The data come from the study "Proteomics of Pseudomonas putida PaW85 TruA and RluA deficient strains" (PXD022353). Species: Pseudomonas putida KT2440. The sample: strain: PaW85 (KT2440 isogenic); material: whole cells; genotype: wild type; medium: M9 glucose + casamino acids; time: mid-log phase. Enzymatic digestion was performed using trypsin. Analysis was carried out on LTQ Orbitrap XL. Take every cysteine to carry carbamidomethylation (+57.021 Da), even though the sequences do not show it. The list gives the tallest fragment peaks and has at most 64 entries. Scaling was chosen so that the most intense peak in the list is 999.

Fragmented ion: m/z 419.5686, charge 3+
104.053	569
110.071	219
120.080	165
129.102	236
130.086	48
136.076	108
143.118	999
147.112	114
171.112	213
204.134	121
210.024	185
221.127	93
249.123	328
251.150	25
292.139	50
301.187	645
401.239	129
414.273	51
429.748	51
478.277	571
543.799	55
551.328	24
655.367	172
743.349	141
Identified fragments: y1 147.11, y2 204.13, y3 301.19, y4 414.27, y5 551.33, y7++ 401.24, y8++ 429.75, y9++ 478.28, y10++ 543.80, b2 171.11, y1-H2O 129.10, y1-NH3 130.09, a2 143.12, HI internal 251.15, PGH internal 292.14, PGHIHL internal 655.37, imm M 104.05, imm H 110.07
Possible sequences: {"GIMPGHIHLPGK": "confident"}
Chemical formula: C57H93N17O13S
Precursor mass error: -1.6 ppm
Explained intensity: 81%
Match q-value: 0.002
Cleavage: one end was not made by the enzyme
Stretches of unproven order: G1-I2, H6-I7